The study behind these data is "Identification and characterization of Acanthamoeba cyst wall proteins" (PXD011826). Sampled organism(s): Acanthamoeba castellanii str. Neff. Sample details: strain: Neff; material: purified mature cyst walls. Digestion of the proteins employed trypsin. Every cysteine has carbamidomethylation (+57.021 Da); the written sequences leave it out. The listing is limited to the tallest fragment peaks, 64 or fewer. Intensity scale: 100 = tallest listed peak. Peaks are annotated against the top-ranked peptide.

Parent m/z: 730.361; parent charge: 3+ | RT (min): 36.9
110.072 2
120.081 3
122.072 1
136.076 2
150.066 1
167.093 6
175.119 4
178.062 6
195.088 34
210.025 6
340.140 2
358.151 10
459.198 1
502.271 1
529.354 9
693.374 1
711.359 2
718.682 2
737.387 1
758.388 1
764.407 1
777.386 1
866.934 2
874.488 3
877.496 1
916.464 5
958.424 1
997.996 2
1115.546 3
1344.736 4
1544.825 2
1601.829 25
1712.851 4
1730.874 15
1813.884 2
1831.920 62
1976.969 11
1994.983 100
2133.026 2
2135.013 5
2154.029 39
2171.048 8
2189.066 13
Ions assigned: [(175.12, "y1"), (529.35, "y4"), (874.49, "y7"), (502.27, "y8++"), (1344.74, "y11"), (737.39, "y12++"), (1601.83, "y14"), (1730.87, "y15"), (1831.92, "y16"), (916.46, "y16++"), (1994.98, "y17"), (998.00, "y17++"), (195.09, "b2"), (358.15, "b3"), (459.20, "b4"), (958.42, "b9"), (1115.55, "y9-NH3"), (1712.85, "y15-H2O"), (1976.97, "y17-H2O"), (340.14, "b3-H2O"), (167.09, "a2"), (2189.07, "precursor"), (110.07, "immonium H"), (136.08, "immonium Y")]
Sequences that fit:
- GHYTEGAELVEEVMDVVRR (confident)
PTMs: none; Monoisotopic mass: 2188.0583 Da; Explained intensity: 78%; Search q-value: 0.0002; From protein: Tubulin beta chain (ACA1_080680, L8HE63)